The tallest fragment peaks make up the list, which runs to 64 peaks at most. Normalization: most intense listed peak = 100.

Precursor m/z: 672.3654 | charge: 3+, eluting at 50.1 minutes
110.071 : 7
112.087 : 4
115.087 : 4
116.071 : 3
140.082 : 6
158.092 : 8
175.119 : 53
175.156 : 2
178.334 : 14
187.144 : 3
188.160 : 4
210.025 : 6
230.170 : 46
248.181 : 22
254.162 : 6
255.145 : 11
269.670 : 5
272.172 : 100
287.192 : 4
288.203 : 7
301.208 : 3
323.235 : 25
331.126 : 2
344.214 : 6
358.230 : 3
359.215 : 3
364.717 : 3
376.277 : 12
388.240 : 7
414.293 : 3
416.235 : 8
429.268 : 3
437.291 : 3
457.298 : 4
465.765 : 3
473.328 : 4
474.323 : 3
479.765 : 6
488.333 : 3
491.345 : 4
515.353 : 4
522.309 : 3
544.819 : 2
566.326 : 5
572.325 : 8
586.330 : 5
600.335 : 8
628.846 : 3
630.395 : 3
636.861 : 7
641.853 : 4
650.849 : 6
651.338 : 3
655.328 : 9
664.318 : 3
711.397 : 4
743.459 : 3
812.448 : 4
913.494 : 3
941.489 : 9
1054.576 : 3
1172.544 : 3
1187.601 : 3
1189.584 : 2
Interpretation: [+229.1629]-NIDRTELQTITNDPR
Probability correct: 99%
Other contenders: n/a
Molecular formula: C81[13C]4H144N25[15N]O30; Calculated mass: 2014.0646 Da; Backbone bonds with an ion: 8 of 14; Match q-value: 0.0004; Residues the ladder does not order: T5-E6, L7-Q8, T9-D13
Peak annotations:
| m/z | ion |
|---|---|
| 272.172 | y2 |
| 175.119 | y1 |
| 230.170 | cleaved tag |
| 255.145 | y2-NH3 |
| 941.489 | b6-NH3 |
| 572.325 | b3 |
| 158.092 | y1-NH3 |
| 600.335 | b8^2 |
| 254.162 | y2-H2O |
| 344.214 | b1 |
| 479.765 | b6^2 |
| 711.397 | b4-NH3 |
| 641.853 | b9-H2O^2 |
| 812.448 | b5-NH3 |
| 457.298 | b2 |
| 112.087 | immonium R-NH3 |
| 1054.576 | b7-NH3 |
| 364.717 | b4^2 |
| 331.126 | int(TND) |

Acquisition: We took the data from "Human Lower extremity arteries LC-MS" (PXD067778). Sample: Homo sapiens. The study screens proteins in lower extremity arteries from patients with type 2 diabetes and from non-diabetic controls to find therapeutic targets for diabetic vascular complications. Three diabetic and three control artery samples, obtained at amputation, were labelled with a 6-plex TMT and measured together in repeated injections. Protein digestion was performed with trypsin. Precursors were fragmented using HCD; instrument: TripleTOF 5600.